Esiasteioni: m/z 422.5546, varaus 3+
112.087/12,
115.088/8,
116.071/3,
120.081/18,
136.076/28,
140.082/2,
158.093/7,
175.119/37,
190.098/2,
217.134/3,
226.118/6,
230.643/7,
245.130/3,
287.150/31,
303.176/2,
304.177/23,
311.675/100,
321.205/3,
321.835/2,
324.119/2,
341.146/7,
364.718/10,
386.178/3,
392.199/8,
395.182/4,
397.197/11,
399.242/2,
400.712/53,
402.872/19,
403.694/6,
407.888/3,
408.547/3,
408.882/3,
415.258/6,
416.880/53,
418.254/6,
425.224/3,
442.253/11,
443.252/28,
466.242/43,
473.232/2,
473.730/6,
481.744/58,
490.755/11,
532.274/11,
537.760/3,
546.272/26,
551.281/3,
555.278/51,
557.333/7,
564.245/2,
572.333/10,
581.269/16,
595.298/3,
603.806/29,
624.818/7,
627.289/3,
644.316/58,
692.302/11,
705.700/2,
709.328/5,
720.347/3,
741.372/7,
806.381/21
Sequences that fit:
1) RFRPQDYQR (99%)
Mods: none
Chemical formula: C55H84N20O15
Theoretical neutral mass: 1264.6425 Da
Precursor error: -0.4 ppm
Matched intensity: 62%
Cleavages seen: 8 of 8
From protein: Thiamine-triphosphatase (THTPA, Q9BU02)
Neutral mass: 1264.642 Da
Assignments:
m/z 481.74: y7++
m/z 416.88: precursor-NH3+++
m/z 400.71: b6++
m/z 555.28: y8++
m/z 466.24: y3
m/z 175.12: y1
m/z 287.15: b2-NH3
m/z 443.25: b3-NH3
m/z 136.08: imm. Y
m/z 546.27: b8++
m/z 304.18: b2
m/z 806.38: y6
m/z 120.08: imm. F
m/z 581.27: y4
m/z 112.09: imm. R-NH3
m/z 692.30: y5-NH3
m/z 392.20: b6-NH3++
m/z 341.15: int PQD
m/z 158.09: y1-NH3
m/z 230.64: b3++
m/z 557.33: b4
m/z 403.69: y6++
m/z 226.12: int PQ
m/z 473.73: b7-NH3++
m/z 709.33: y5
m/z 395.18: y6-NH3++
m/z 537.76: b8-NH3++
m/z 564.25: y4-NH3
m/z 303.18: y2

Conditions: Taxonomy: Homo sapiens. The peptide ions were fragmented by HCD.